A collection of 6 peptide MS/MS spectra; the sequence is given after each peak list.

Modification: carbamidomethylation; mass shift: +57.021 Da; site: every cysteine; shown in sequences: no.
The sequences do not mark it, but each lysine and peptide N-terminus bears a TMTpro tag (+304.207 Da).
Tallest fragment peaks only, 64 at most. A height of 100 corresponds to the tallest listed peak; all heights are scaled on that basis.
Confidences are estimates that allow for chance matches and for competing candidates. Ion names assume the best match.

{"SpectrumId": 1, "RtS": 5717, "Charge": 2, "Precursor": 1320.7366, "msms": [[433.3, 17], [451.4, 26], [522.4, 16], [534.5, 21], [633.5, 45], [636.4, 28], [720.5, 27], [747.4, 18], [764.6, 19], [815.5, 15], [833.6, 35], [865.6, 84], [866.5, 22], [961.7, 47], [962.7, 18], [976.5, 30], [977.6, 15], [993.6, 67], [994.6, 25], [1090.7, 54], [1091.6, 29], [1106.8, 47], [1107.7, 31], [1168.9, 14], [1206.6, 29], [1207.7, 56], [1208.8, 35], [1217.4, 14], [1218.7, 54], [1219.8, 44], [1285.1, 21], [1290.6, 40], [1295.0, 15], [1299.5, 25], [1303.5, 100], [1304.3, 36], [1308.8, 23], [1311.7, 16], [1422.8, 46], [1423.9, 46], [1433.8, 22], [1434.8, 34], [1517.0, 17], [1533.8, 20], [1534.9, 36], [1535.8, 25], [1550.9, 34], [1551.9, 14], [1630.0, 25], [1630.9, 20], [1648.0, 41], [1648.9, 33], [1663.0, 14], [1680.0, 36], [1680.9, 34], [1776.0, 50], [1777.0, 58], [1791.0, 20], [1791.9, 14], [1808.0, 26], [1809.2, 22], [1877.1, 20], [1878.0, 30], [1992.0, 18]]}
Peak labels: 451.4 [y1 +K], 522.4 [y2 +A], 636.4 [y3 +N], 764.6 [y4 +Q], 865.6 [y5 +T], 993.6 [y6 +Q], 1106.8 [y7 +L], 1207.7 [y8 +T], 1308.8 [y9 +T], 1422.8 [y10 +N], 1550.9 [y11 +Q], 1680.0 [y12 +E], 1808.0 [y13 +Q], 433.3 [b1 +Q], 534.5 [b2 +T], 633.5 [b3 +V], 720.5 [b4 +S], 833.6 [b5 +L], 961.7 [b6 +Q], 1090.7 [b7 +E], 1218.7 [b8 +Q], 1433.8 [b10 +NT], 1534.9 [b11 +T], 1648.0 [b12 +L], 1776.0 [b13 +Q], 1877.1 [b14 +T], 1533.8 [y11-NH3], 1663.0 [y12-NH3], 1791.0 [y13-NH3], 815.5 [b5-H2O], 1517.0 [b11-H2O], 1630.0 [b12-H2O], 1311.7 [parent-H2O^2], 866.5 [y5 13C], 962.7 [b6 13C], 994.6 [y6 13C], 1091.6 [b7 13C], 1107.7 [y7 13C], 1208.8 [y8 13C], 1219.8 [b8 13C], 1423.9 [y10 13C], 1535.8 [b11 13C], 1551.9 [y11 13C], 1648.9 [b12 13C], 1680.9 [y12 13C], 1777.0 [b13 13C], 1791.9 [y13-NH3 13C], 1809.2 [y13 13C]
Match: QTVSLQEQNTTLQTQNAK
ID confidence: very strong, 99%

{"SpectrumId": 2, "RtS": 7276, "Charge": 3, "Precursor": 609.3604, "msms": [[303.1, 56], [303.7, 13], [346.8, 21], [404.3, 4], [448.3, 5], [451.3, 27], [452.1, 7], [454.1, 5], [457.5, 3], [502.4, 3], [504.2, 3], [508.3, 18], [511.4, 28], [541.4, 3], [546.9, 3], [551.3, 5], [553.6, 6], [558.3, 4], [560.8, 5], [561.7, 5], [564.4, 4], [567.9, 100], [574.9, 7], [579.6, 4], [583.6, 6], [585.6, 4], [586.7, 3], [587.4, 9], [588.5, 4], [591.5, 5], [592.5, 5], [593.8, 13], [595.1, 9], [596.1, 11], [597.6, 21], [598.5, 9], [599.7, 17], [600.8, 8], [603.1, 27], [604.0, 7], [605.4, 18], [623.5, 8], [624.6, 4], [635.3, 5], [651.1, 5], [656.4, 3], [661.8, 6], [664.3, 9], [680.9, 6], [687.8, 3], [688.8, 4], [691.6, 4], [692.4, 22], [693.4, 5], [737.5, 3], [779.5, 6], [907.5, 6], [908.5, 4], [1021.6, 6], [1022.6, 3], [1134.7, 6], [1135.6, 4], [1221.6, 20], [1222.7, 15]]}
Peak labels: 451.3 [y1 +K], 508.3 [y2 +G], 605.4 [y3 +P], 303.1 [y3^2], 692.4 [y4 +S], 346.8 [y4^2], 404.3 [b1 +V], 551.3 [b2 +F], 664.3 [b3 +I], 779.5 [b4 +D], 907.5 [b5 +Q], 1021.6 [b6 +N], 511.4 [b6^2], 1134.7 [b7 +L], 567.9 [b7^2], 1221.6 [b8 +S], 587.4 [y3-H2O], 452.1 [y1 13C], 588.5 [y3-H2O 13C], 693.4 [y4 13C], 908.5 [b5 13C], 1022.6 [b6 13C], 1135.6 [b7 13C], 1222.7 [b8 13C]
Match: VFIDQNLSPGK
ID confidence: very strong, 99%

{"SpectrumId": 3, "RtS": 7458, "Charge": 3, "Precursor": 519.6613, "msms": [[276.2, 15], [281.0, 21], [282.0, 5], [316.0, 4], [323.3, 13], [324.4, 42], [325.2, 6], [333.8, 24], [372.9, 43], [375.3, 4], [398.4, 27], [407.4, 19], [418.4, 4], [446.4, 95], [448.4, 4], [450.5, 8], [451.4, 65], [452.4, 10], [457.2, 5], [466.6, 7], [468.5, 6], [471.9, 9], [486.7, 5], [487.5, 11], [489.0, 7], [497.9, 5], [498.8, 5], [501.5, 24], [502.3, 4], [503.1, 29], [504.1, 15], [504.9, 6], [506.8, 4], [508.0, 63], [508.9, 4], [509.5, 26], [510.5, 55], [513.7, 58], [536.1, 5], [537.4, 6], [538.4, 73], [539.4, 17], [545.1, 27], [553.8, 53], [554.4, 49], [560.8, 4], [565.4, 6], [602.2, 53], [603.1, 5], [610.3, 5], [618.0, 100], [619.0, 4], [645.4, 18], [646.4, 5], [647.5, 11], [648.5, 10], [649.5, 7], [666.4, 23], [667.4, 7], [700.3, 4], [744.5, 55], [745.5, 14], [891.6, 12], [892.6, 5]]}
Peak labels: 451.4 [y1 +K], 538.4 [y2 +S], 666.4 [y3 +Q], 333.8 [y3^2], 407.4 [y4^2 +F], 418.4 [b1 +L], 645.4 [b3 +VQ], 323.3 [b3^2], 744.5 [b4 +V], 372.9 [b4^2], 891.6 [b5 +F], 446.4 [b5^2], 510.5 [b6^2 +Q], 553.8 [b7^2 +S], 398.4 [y4-H2O^2], 501.5 [b6-H2O^2], 513.7 [parent-H2O^3], 452.4 [y1 13C], 539.4 [y2 13C], 646.4 [b3 13C], 667.4 [y3 13C], 745.5 [b4 13C], 892.6 [b5 13C]
Match: LVQVFQSK
ID confidence: very strong, 99%

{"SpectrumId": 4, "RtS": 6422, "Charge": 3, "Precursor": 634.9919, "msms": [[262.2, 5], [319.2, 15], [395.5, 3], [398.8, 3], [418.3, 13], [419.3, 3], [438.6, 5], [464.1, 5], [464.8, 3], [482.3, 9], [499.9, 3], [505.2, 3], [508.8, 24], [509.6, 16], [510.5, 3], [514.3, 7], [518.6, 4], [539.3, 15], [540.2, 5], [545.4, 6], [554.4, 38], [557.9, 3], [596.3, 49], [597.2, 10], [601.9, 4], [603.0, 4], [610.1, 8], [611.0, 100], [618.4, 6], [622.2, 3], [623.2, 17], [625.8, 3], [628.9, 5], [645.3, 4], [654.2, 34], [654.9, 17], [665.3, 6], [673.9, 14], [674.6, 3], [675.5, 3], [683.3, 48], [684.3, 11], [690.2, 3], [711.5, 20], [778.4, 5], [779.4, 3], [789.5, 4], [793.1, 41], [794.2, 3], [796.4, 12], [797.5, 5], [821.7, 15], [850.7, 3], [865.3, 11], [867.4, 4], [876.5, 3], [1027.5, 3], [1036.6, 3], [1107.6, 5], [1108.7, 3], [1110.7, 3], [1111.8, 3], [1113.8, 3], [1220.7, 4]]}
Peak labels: 262.2 [y2 +SR], 319.2 [y3 +G], 482.3 [y4 +Y], 539.3 [y5 +G], 596.3 [y6 +G], 683.3 [y7 +S], 796.4 [y8 +I], 398.8 [y8^2], 867.4 [y9 +A], 1027.5 [y10 +C], 514.3 [y10^2], 557.9 [y11^2 +S], 418.3 [b1 +I], 618.4 [b3 +SI], 789.5 [b6 +GGG], 876.5 [b7 +S], 1036.6 [b8 +C], 1107.6 [b9 +A], 554.4 [b9^2], 1220.7 [b10 +I], 611.0 [b10^2], 654.2 [b11^2 +S], 711.5 [b13^2 +GG], 793.1 [b14^2 +Y], 821.7 [b15^2 +G], 865.3 [b16^2 +S], 665.3 [y7-H2O], 778.4 [y8-H2O], 673.9 [b12-H2O^2], 419.3 [b1 13C], 540.2 [y5 13C], 597.2 [y6 13C], 684.3 [y7 13C], 779.4 [y8-H2O 13C], 797.5 [y8 13C], 1108.7 [b9 13C]
Match: ISIGGGSCAISGGYGSR
ID confidence: very strong, 99%

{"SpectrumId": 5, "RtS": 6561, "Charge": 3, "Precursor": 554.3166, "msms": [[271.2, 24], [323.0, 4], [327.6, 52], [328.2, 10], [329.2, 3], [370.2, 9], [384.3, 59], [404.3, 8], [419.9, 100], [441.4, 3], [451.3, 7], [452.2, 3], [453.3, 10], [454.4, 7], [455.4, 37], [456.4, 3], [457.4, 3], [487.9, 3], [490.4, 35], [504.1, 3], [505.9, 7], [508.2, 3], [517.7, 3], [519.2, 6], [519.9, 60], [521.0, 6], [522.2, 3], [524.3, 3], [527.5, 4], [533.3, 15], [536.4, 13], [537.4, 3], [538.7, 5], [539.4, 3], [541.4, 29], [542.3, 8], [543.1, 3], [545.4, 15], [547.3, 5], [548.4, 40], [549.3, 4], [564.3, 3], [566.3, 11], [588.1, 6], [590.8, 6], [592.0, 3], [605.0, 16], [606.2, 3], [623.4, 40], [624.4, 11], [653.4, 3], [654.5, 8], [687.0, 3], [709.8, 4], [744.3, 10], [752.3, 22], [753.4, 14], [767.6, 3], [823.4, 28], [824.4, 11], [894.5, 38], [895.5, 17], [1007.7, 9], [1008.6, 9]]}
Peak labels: 453.3 [y3 +YDR], 566.3 [y4 +L], 623.4 [y5 +G], 752.3 [y6 +E], 823.4 [y7 +A], 894.5 [y8 +A], 1007.7 [y9 +L], 404.3 [b1 +V], 541.4 [b2 +H], 271.2 [b2^2], 654.5 [b3 +L], 327.6 [b3^2], 767.6 [b4 +L], 384.3 [b4^2], 455.4 [b6^2 +AA], 519.9 [b7^2 +E], 605.0 [b9^2 +GL], 744.3 [b11^2 +YD], 419.9 [b5^2 or y11^3], 542.3 [b2 13C], 624.4 [y5 13C], 824.4 [y7 13C], 895.5 [y8 13C]
Match: VHLLAAEGLYDR
ID confidence: very strong, 99%

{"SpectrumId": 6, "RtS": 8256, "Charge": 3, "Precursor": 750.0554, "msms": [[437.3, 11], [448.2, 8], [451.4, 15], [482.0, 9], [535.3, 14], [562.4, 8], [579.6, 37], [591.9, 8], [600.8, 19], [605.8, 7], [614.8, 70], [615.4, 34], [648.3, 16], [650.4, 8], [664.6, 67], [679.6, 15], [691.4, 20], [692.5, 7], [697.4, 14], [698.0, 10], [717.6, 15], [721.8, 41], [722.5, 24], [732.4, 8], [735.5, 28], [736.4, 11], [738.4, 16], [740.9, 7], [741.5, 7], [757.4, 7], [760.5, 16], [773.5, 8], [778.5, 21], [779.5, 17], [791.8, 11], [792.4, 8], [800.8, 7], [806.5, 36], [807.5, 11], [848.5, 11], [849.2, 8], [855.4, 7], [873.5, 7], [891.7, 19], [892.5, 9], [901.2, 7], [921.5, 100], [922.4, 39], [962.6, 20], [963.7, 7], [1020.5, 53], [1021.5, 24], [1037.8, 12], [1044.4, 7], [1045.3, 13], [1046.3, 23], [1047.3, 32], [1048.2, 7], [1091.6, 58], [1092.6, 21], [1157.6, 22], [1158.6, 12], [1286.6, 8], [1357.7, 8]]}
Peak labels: 448.2 [y4], 535.3 [y5 +S], 648.3 [y6 +L], 735.5 [y7 +S], 806.5 [y8 +A], 921.5 [y9 +D], 1020.5 [y10 +V], 1157.6 [y11 +H], 579.6 [y11^2], 1286.6 [y12 +E], 1357.7 [y13 +A], 679.6 [y13^2], 600.8 [y17^3], 562.4 [b3 +GSL], 691.4 [b4 +E], 778.5 [b5 +S], 962.6 [b7 +IA], 1091.6 [b8 +E], 614.8 [b9^2 +H], 664.6 [b10^2 +V], 721.8 [b11^2 +D], 757.4 [b12^2 +A], 800.8 [b13^2 +S], 901.2 [b15^2 +LS], 1037.8 [b18^2 +GSE], 760.5 [b5-H2O], 873.5 [b6-H2O], 848.5 [b14-H2O^2], 891.7 [b6 or y17-H2O^2], 692.5 [b4 13C], 736.4 [y7 13C], 807.5 [y8 13C], 922.4 [y9 13C], 963.7 [b7 13C], 1021.5 [y10 13C], 1092.6 [b8 13C], 1158.6 [y11 13C]
Match: GSLESIAEHVDASLSGSER
ID confidence: very strong, 99%

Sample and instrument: The sample analysed here came from Homo sapiens. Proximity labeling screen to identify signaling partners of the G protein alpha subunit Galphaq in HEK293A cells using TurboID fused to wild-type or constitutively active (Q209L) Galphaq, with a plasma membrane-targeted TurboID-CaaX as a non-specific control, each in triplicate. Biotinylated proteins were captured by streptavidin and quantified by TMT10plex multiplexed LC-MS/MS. Sample conditions: strain: HEK293A; material: cells; extract: streptavidin pulldown of biotinylated proteins; multiplexed conditions: Galphaq(Q209L)-TurboID, Galphaq(wild type)-TurboID, TurboID-CaaX control. The enzyme used for digestion was trypsin. The fragmentation method was CID, and the measurements were made on Orbitrap Fusion. Fragment tolerance: 0.5 m/z.